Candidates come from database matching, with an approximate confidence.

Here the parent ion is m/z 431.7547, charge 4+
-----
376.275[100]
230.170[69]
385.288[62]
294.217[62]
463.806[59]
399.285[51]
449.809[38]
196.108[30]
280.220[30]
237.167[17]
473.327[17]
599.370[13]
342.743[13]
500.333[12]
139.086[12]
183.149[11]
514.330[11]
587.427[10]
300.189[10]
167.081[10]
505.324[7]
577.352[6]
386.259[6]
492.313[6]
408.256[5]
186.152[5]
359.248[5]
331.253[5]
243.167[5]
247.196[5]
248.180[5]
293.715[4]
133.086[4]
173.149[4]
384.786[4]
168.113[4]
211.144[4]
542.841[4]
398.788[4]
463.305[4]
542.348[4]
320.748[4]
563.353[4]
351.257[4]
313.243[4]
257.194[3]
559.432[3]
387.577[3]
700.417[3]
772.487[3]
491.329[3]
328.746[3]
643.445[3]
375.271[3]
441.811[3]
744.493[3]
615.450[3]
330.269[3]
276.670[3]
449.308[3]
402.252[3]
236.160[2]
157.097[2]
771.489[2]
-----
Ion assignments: 376.275 = y1, 473.327 = y2, 237.167 = y2²⁺, 587.427 = b1, 294.217 = b1²⁺, 342.743 = b2²⁺, 399.285 = b3²⁺, 463.806 = b4²⁺, 514.330 = b5²⁺, 542.841 = b6²⁺, 359.248 = y1-NH3, 542.348 = y3-H3PO4, 599.370 = y4-H3PO4, 300.189 = y4-H3PO4²⁺, 700.417 = y5-H3PO4, 505.324 = b5-H2O²⁺, 577.352 = b7-H3PO4²⁺, 559.432 = a1, 183.149 = internal PI-CO, 211.144 = internal PI, 230.170 = whole tag
Best hit: [TMT6plex]-K[TMT6plex]PIETGS[Phospho]PK[TMT6plex] (secure)
Elemental formula: C66[13C]12H134N14[15N]3O23P
Calculated mass: 1722.9890 Da
Precursor error: +0.4 ppm
Share of listed intensity explained: 59%
Bonds covered: 8 of 8
Species: Homo sapiens
Residues the ladder does not order: none

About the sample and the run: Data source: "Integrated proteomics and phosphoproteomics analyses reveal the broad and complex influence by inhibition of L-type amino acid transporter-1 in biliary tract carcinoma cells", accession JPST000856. Material from Homo sapiens was analysed. Sample conditions: strain: HuCCT1; material: biliary tract cancer cells; extract: IMAC phosphopeptide enrichment. Enzyme used for proteolysis: trypsin. Data acquired on Q Exactive.